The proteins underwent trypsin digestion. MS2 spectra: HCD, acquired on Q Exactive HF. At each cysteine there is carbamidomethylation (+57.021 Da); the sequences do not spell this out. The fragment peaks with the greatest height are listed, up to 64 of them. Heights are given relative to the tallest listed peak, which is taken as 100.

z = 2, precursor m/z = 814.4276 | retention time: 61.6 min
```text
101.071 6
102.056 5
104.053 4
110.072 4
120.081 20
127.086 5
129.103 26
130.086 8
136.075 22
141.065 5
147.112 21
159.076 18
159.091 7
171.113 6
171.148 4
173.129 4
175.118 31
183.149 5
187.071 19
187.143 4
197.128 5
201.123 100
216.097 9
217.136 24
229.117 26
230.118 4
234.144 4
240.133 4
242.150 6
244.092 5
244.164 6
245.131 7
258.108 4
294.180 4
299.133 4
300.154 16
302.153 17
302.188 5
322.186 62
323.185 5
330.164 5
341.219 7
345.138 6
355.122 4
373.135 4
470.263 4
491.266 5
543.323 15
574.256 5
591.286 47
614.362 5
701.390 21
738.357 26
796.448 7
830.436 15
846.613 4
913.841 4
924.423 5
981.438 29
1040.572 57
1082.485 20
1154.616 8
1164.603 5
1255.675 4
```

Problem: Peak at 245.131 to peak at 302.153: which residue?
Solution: The residue mass of glycine (G) is 57.021, which matches the gap of 57.022.

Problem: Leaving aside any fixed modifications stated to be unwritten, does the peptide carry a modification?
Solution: No, none to report.

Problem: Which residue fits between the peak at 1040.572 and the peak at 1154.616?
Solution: Difference 114.044, in line with asparagine (N) (residue mass 114.043).

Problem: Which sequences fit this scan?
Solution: MLGATNPLESAPGTIR, probability 99%

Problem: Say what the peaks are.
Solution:
y1	175.118
y5	543.323
y6	614.362
y7	701.390
y8	830.436
y10	1040.572
y11	1154.616
y12	1255.675
b2	245.131
b3	302.153
a2	217.136
internal-LGA	242.150
internal-LES	330.164
immonium E	102.056
immonium M	104.053

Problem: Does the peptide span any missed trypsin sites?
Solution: None were missed.